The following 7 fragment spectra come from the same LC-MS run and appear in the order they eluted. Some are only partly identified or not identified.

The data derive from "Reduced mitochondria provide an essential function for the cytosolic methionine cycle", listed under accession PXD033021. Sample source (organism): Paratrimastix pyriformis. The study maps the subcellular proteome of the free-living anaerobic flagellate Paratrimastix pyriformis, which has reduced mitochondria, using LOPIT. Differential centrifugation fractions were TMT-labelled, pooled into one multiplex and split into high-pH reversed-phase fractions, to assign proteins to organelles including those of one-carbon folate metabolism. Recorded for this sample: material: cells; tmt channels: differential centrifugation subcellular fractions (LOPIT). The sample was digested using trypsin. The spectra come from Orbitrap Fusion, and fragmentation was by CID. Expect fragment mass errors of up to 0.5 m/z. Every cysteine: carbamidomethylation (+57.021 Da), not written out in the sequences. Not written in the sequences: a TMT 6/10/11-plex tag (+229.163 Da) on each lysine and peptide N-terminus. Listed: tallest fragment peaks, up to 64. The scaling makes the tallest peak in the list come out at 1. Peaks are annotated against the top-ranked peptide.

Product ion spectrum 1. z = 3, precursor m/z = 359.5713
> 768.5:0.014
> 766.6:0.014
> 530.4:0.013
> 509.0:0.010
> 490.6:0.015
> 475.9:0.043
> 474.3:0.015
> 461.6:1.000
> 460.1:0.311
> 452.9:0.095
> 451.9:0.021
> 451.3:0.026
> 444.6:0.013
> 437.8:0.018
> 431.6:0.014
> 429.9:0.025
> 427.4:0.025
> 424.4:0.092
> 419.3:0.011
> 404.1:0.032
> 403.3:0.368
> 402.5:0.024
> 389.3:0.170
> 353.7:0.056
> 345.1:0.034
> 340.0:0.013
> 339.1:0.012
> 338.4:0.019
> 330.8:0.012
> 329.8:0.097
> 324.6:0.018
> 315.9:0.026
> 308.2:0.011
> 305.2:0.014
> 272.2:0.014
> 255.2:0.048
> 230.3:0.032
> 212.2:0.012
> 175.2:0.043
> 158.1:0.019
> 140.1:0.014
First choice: no reliable match

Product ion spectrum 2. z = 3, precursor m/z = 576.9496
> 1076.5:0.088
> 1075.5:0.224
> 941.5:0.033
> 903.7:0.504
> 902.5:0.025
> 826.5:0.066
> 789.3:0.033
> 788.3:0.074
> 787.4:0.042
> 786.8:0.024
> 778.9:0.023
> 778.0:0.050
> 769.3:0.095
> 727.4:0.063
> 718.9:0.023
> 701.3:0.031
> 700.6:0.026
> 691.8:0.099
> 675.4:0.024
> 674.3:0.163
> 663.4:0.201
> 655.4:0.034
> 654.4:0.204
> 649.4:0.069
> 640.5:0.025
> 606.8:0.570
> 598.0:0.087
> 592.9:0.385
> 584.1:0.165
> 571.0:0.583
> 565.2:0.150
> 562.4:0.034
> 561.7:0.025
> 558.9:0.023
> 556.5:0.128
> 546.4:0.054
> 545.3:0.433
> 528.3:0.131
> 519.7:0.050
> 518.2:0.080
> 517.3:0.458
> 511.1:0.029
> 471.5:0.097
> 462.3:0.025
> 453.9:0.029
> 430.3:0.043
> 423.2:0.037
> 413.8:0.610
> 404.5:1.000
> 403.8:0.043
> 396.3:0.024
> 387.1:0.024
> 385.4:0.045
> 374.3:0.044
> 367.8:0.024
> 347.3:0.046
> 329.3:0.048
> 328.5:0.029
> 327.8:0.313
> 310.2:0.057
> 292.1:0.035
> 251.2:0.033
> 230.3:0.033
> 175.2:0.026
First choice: unidentified

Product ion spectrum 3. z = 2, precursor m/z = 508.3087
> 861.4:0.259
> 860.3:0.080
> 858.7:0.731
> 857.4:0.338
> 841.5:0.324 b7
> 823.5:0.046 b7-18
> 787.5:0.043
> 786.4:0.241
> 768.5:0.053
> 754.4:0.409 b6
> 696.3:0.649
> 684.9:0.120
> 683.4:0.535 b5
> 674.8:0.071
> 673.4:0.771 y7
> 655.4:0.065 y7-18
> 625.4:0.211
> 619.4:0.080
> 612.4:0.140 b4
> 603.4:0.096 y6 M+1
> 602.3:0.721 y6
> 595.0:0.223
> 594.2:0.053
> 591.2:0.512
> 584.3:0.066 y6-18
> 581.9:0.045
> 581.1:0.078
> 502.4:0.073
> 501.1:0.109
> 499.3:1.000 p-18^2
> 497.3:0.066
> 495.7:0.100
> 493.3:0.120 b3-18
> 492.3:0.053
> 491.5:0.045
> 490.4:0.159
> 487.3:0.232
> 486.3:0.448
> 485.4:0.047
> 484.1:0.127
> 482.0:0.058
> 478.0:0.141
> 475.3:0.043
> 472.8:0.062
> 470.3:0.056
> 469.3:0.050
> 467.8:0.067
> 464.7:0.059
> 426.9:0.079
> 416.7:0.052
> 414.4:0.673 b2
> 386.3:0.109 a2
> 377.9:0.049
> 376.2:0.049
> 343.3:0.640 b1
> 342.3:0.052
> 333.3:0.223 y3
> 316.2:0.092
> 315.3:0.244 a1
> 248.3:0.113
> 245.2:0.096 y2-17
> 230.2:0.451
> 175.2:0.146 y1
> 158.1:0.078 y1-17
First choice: LAPTAASR 90%
Bonds covered: 6 of 7
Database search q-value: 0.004
Residues the ladder does not order: P3-T4

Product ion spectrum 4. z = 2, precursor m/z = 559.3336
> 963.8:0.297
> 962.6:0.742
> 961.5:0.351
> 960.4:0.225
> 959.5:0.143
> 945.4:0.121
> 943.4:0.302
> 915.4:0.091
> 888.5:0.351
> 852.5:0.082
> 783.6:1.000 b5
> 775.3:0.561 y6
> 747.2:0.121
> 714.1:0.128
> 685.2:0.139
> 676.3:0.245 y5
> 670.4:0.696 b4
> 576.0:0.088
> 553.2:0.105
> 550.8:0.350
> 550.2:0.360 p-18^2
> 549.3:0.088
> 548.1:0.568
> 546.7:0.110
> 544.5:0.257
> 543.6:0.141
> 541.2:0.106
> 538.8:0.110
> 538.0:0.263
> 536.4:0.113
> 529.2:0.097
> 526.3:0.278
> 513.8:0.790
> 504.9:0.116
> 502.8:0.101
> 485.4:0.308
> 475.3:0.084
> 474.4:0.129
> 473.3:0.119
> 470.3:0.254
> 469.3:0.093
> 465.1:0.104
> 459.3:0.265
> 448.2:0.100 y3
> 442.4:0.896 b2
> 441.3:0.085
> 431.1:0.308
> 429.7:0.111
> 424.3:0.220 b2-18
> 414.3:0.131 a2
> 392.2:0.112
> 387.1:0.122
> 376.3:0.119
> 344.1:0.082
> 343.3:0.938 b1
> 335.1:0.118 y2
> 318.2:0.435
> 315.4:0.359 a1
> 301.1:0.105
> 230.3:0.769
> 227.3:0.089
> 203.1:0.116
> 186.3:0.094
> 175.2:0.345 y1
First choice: LVDILCR 60%; or none of these 40%

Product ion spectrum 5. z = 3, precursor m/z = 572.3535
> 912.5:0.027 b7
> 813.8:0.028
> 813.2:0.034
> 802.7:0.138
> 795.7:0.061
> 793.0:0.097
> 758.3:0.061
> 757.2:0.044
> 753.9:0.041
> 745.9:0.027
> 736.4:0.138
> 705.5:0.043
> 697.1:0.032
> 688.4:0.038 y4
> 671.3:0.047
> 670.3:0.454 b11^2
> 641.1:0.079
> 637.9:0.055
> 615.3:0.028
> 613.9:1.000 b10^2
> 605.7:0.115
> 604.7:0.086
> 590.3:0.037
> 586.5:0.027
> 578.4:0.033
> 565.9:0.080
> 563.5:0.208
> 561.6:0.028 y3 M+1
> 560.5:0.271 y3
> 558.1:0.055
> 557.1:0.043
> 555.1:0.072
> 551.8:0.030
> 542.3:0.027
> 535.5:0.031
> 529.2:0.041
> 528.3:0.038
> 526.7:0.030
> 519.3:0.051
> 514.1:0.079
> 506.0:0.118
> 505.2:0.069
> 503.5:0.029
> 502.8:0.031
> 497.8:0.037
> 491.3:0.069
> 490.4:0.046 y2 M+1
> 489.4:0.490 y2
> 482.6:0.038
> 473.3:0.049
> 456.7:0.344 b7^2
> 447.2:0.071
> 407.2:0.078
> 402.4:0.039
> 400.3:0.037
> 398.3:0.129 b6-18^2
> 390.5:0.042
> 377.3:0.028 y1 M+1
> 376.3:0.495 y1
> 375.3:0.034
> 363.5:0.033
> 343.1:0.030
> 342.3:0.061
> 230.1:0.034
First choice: QAIVTAVDQAIK 98%
Bonds covered: 5 of 11
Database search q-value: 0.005
Residues the ladder does not order: Q1-V7

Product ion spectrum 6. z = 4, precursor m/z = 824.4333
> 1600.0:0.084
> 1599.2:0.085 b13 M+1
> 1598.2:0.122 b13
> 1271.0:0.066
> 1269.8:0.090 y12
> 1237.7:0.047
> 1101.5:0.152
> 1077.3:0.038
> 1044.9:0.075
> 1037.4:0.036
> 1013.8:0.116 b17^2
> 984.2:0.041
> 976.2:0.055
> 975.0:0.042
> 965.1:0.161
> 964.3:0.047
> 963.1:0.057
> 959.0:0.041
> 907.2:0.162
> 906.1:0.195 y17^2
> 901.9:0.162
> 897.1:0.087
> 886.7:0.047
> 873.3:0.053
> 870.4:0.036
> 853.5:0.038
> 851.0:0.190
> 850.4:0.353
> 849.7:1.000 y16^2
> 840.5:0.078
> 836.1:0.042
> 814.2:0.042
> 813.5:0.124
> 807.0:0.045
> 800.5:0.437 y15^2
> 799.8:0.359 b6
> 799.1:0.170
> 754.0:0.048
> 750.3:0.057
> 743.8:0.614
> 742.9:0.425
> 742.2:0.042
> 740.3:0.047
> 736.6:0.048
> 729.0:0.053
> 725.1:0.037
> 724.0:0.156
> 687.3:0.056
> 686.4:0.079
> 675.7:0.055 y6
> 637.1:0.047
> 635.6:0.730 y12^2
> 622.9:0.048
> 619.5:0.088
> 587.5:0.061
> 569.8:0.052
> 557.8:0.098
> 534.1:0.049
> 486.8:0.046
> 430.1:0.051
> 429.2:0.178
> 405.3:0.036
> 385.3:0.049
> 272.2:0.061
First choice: GICPAAALMEQLLPPYAPPPTSDQATSLR 90%
Bonds covered: 6 of 28
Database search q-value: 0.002
Residues the ladder does not order: G1-A6, A7-L12, P15-A17, P18-D23, Q24-R29

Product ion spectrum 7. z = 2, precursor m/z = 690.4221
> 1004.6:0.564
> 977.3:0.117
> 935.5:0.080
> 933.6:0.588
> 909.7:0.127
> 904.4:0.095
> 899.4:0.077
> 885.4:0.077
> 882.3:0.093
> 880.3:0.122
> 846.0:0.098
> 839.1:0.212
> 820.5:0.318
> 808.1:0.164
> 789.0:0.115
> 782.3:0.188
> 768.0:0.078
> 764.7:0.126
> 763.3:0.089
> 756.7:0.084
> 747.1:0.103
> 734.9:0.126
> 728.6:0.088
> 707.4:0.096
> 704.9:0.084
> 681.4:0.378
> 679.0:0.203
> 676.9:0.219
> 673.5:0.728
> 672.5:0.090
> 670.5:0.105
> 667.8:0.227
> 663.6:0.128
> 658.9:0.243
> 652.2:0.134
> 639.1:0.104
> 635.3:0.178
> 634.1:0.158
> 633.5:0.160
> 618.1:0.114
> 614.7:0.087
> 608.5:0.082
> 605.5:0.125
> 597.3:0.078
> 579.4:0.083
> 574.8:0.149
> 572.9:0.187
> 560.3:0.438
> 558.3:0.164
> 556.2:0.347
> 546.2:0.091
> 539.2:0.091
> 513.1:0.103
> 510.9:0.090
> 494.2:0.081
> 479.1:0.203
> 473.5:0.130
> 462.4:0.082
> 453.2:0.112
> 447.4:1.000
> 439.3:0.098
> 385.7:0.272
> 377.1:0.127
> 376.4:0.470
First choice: no peptide assigned